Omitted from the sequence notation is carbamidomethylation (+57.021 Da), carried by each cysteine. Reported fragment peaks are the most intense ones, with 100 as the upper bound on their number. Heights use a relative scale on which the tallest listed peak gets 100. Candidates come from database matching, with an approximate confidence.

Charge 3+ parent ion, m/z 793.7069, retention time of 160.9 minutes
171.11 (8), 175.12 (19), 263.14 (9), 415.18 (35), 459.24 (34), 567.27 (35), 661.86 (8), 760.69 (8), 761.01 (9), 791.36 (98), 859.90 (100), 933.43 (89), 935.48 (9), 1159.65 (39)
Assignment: VAEDVFHSVFDTDAEGRPTMR - probable
Chemical formula: C102H155N29O35S; Precursor error: +1.2 ppm; Bonds covered: 8 of 20; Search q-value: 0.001
Assigned peaks:
171.11 b_2
175.12 y_1
415.18 b_4
459.24 y_8^2
567.27 y_10^2
791.36 y_14^2
859.90 y_15^2
933.43 y_16^2

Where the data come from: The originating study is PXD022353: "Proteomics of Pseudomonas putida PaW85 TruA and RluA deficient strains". The biological material was derived from Pseudomonas putida KT2440. Proteolytic enzyme: trypsin. The instrument used was LTQ Orbitrap XL.